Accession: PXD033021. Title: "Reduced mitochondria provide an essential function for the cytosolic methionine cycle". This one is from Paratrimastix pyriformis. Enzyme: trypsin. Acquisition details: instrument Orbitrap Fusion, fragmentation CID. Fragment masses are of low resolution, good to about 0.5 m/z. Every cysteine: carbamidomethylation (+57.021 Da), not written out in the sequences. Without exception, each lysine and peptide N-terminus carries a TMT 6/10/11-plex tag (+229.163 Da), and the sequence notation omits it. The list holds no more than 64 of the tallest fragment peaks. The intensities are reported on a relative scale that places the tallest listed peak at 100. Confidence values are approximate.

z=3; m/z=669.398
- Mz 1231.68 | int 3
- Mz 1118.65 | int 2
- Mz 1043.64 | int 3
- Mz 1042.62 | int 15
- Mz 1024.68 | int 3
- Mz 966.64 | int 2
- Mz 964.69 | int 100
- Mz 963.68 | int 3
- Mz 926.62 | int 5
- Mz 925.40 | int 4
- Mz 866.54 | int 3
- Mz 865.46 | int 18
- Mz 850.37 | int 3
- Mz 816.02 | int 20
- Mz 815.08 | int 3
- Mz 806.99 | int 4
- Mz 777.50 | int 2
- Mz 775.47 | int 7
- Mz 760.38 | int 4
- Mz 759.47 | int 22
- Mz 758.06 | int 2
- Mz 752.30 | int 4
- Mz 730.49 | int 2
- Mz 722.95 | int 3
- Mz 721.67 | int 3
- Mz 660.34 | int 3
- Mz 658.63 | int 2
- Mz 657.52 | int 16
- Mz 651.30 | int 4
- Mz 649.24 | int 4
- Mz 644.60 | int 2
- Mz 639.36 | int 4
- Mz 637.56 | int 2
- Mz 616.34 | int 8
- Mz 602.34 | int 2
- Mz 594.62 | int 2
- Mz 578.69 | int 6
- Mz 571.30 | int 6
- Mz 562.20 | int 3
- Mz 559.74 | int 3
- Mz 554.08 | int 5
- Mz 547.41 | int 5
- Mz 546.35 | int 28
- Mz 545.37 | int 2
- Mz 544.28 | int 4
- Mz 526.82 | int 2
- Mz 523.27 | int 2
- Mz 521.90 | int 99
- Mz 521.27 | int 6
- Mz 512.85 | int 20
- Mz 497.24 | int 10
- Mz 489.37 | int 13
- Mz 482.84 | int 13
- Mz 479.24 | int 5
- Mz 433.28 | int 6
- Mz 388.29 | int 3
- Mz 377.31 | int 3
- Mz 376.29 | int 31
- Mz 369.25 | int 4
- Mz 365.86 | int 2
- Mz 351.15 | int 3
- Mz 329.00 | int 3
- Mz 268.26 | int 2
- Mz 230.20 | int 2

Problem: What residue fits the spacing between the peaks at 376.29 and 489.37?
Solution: For a gap of 113.08, the match is leucine or isoleucine (L/I), with residue mass 113.08.

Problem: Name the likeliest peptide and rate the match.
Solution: YMDLLVPGLTQGLK, probability 99%

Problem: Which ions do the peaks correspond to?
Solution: {"y1": 376.29, "y1 iso1": 377.31, "y5(2+)": 388.29, "b6(2+)": 482.84, "y2": 489.37, "y8-H2O(2+)": 512.85, "y8(2+)": 521.90, "y3": 546.35, "y3 iso1": 547.41, "y9(2+)": 571.30, "b9(2+)": 616.34, "b3": 639.36, "y4-NH3 or b10-H2O(2+)": 657.52, "b4": 752.30, "b12(2+)": 759.47, "y5": 775.47, "b13(2+)": 816.02, "b5": 865.46, "b5 iso1": 866.54, "b6": 964.69, "y8": 1042.62, "b8": 1118.65, "b9": 1231.68}

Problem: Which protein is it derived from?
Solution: Stalled ribosome sensor GCN1-like HEAT repeats region domain-containing protein (PAPYR_2126, A0ABQ8UUW6), residues 963 to 976.

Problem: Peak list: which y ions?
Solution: y1, y2, y3, y5, y8 and y9.

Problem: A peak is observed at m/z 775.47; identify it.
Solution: m/z 775.47 corresponds to y5, i.e. the last 5 residues (TQGLK), charge 1+.

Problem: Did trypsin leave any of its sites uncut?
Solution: It has none.